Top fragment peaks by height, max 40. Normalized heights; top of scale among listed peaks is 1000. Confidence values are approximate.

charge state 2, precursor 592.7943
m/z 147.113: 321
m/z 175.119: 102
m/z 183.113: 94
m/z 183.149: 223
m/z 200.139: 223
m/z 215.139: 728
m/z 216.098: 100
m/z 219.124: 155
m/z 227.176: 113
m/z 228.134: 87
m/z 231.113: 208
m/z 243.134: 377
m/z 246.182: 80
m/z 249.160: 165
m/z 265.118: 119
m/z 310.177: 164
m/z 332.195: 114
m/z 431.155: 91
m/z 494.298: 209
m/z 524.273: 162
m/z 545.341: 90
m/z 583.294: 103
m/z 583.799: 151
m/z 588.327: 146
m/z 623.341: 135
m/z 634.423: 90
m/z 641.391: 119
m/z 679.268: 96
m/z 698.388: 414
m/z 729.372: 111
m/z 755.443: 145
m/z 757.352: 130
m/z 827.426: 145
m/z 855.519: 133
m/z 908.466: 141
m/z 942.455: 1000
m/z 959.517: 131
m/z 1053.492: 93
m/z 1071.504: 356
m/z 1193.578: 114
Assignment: LEDEGFTFVK (99%)
Molecular formula: C55H81N11O18 | Mass error: -1.7 ppm | Matched intensity: 48% | Measured neutral mass: 1183.574 Da | Residues whose order the peaks leave open: G5-F6, T7-F8
Interpreted peaks:
m/z 147.113: 321 y1
m/z 175.119: 102 ?
m/z 183.113: 94 ?
m/z 183.149: 223 ?
m/z 200.139: 223 ?
m/z 215.139: 728 a2
m/z 216.098: 100 ?
m/z 219.124: 155 ?
m/z 227.176: 113 ?
m/z 228.134: 87 ?
m/z 231.113: 208 ?
m/z 243.134: 377 b2
m/z 246.182: 80 y2
m/z 249.160: 165 ?
m/z 265.118: 119 ?
m/z 310.177: 164 ?
m/z 332.195: 114 ?
m/z 431.155: 91 ?
m/z 494.298: 209 y4
m/z 524.273: 162 ?
m/z 545.341: 90 ?
m/z 583.294: 103 ?
m/z 583.799: 151 ?
m/z 588.327: 146 ?
m/z 623.341: 135 ?
m/z 634.423: 90 ?
m/z 641.391: 119 ?
m/z 679.268: 96 ?
m/z 698.388: 414 y6
m/z 729.372: 111 ?
m/z 755.443: 145 ?
m/z 757.352: 130 ?
m/z 827.426: 145 y7
m/z 855.519: 133 ?
m/z 908.466: 141 ?
m/z 942.455: 1000 y8
m/z 959.517: 131 ?
m/z 1053.492: 93 y9-18
m/z 1071.504: 356 y9
m/z 1193.578: 114 ?

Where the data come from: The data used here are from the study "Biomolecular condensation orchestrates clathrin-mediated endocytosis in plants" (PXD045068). Sample species: Arabidopsis thaliana. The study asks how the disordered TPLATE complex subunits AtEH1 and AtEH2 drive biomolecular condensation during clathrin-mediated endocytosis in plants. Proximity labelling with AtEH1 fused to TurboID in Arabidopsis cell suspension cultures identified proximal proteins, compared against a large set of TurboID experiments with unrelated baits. The protease used was trypsin. Instrument: Q Exactive.